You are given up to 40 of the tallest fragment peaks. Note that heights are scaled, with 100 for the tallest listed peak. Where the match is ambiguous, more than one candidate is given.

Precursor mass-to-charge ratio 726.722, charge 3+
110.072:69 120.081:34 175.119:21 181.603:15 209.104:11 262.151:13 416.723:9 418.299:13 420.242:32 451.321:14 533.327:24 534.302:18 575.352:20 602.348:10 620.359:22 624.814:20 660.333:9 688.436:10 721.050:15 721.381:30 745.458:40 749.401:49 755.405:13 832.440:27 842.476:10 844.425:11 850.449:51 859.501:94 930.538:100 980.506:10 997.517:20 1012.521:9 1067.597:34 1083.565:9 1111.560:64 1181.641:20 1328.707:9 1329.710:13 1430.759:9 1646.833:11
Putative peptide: [TMTpro]-DISETFNHANGLTLVSR
Confidence in the match: firm, 99%
Mods: a TMTpro tag on the N-terminus
Monoisotopic mass: 2177.1401 Da
Explained intensity: 90%
Precursor neutral mass: 2177.144 Da
Peptide ends: one end was not made by the enzyme
Residues whose order the peaks leave open: T13-V15
What each peak is: imm(H) (110.072), imm(F) (120.081), y1 (175.119), HA internal (209.104), y2 (262.151), b1 (420.242), b2 (533.327), y10(2+) (534.302), y5 (575.352), b3-H2O (602.348), b3 (620.359), b8(2+) (624.814), b9(2+) (660.333), y6 (688.436), precursor-NH3(3+) (721.050), precursor-NH3(3+)+i (721.381), y7 (745.458), b4 (749.401), b5-H2O (832.440), y8-NH3 (842.476), b13-NH3(2+) (844.425), b5 (850.449), y8 (859.501), y9 (930.538), b6 (997.517), y10 (1067.597), a7 (1083.565), b7 (1111.560), y11 (1181.641), y12 (1328.707), y12+i (1329.710)

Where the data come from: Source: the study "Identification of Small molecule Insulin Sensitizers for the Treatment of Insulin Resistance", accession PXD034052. The origin of the sample is Mus musculus. Reduction, alkylation, SP3 cleanup, trypsin/Lys-C digestion, TMTpro-16plex labelling, pooling, basic pH reverse-phase fractionation (24 fractions, 12 analysed), stage-tip desalting, LC-MS/MS on Orbitrap Eclipse. Recorded for this sample: multiplex: pooled TMTpro-16plex channels of mixed experimental conditions. The peptides come from proteins digested with trypsin. The instrument was Orbitrap Eclipse, and the fragmentation method was HCD.